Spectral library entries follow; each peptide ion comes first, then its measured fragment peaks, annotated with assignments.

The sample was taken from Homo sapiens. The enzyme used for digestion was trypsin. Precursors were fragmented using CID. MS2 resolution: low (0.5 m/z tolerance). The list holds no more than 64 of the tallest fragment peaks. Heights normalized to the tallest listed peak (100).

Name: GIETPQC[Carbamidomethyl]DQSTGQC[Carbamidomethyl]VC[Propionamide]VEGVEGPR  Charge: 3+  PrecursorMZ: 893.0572
  329.4;11 y3
  401.5;19 b4
  458.4;16 y4
  614.5;41 y6
  615.4;15 y6 isotope
  638.7;14
  704.3;12
  731.1;28 y13 2+
  743.6;36 y7
  744.6;13 y7 isotope
  761.2;19
  777.5;12
  781.7;19 y14 2+
  786.2;20
  787.4;16
  789.2;12
  800.6;10
  825.3;41 y15 2+
  830.7;20
  831.4;22 b15 2+
  836.7;11
  839.3;14
  842.7;21 y8
  858.8;12
  860.9;28
  870.7;14
  875.2;11
  875.9;34
  881.5;40
  882.3;11
  940.1;10
  946.9;14
  969.8;12
  1002.6;27
  1003.7;12
  1016.7;27 y9
  1017.8;15 y9 isotope
  1018.7;13
  1025.0;14
  1026.8;29 y18 2+
  1027.7;14
  1029.6;18 b9
  1030.7;14 b9 isotope
  1032.9;10 b18 2+
  1033.8;14
  1034.8;10
  1069.5;30
  1070.4;18
  1101.5;10
  1110.5;11
  1111.4;13
  1130.6;18
  1131.4;15
  1134.4;26
  1139.4;100 y20 2+
  1140.3;65
  1157.6;17
  1166.4;10
  1171.8;11
  1176.0;13
  1190.0;29
  1190.7;25
  1191.5;14
  1218.8;10
Reliability: probable